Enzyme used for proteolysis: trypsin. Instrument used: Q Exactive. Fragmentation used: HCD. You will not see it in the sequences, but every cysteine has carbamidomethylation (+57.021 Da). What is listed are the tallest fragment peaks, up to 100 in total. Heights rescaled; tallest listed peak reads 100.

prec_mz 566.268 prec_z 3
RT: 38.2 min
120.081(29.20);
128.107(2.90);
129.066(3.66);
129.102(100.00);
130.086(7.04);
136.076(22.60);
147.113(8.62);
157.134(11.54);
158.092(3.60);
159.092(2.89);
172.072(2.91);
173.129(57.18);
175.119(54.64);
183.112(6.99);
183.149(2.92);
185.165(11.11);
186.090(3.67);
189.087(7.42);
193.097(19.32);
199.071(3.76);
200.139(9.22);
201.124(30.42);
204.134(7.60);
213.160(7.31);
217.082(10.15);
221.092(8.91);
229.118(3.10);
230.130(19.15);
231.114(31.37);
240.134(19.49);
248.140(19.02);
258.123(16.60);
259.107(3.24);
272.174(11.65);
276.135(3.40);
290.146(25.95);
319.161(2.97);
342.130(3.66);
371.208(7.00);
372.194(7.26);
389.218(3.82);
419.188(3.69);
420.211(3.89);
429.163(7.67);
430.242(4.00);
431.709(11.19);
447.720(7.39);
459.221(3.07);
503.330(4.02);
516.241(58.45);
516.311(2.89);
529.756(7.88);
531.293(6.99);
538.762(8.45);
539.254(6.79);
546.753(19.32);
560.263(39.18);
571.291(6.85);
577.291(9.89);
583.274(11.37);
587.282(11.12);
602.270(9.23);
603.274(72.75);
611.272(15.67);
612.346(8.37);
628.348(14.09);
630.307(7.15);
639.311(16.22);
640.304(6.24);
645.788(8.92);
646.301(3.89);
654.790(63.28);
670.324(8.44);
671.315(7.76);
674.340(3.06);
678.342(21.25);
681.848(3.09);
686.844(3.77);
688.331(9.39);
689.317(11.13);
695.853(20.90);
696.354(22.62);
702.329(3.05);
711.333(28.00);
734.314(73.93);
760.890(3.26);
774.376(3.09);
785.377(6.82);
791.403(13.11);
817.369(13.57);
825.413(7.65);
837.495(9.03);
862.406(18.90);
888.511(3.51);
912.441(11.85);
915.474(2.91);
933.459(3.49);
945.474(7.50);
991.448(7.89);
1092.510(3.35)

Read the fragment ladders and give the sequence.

The precursor appears at m/z 566.268 with charge 3+; its neutral mass is 1695.782 Da.

The y ladder begins at 19.018 (water plus a proton) and is read from the C-terminus:
y1 175.119: +156.101 = R
y2 290.146: +115.027 = D
y3 419.188: +129.042 = E
y4 516.241: +97.053 = P
y5 603.274: +87.033 = S
y6 734.314: +131.040 = M
y7 862.406: +128.092 = K
y8 991.448: +129.042 = E
Remainder from the last y ion to MH+: 705.34 = a stretch that the mass alone does not identify

b series, N-terminal residue first, counted from a proton (1.007):
b2 276.135: +275.128 = a mass that would fit F + Q, or K + M(+15.99)
b3 389.218: +113.083 = L/I

Given the precursor mass, the b ion at 389.218 and the y ion at 991.448 break bonds that are 317.13 apart: a mass that would fit M + W

From these steps alone: [275.128]L[317.13]EKMSPEDR. L is written for L/I.

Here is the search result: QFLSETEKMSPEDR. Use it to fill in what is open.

The gap of 275.128 is QF, calculated 275.127.
The gap of 317.13 is SET, calculated 317.122.
Its calculated mass is 1695.777 Da, and the precursor gives 1695.782.

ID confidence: almost certain, 99%
Fragment assignments:
* 734.314 = y6
* 603.274 = y5
* 654.790 = y11++
* 516.241 = y4
* 173.129 = int(LS-CO)
* 175.119 = y1
* 560.263 = prec-H2O+++
* 201.124 = int(LS)
* 120.081 = imm F
* 711.333 = y12++
* 290.146 = y2
* 546.753 = y9++
* 248.140 = a2
* 862.406 = y7
* 258.123 = b2-H2O
* 611.272 = y10++
* 817.369 = b7-H2O
* 431.709 = y7++
* 689.317 = b6-NH3
* 587.282 = b5-H2O
* 217.082 = int(SE)
* 688.331 = b6-H2O
* 602.270 = y10-H2O++
* 645.788 = y11-H2O++
* 538.762 = b9-H2O++
* 991.448 = y8
* 429.163 = int(SPED)
* 945.474 = b8-H2O
* 189.087 = int(SE-CO)
* 372.194 = b3-NH3
* 371.208 = b3-H2O
* 183.112 = int(LS-H2O)
* 539.254 = b9-NH3++
* 389.218 = b3
* 199.071 = int(SE-H2O)
* 419.188 = y3
* 342.130 = int(PED)
* 158.092 = y1-NH3
* 276.135 = b2
* 259.107 = b2-NH3
* 459.221 = b4-NH3
* 702.329 = y12-H2O++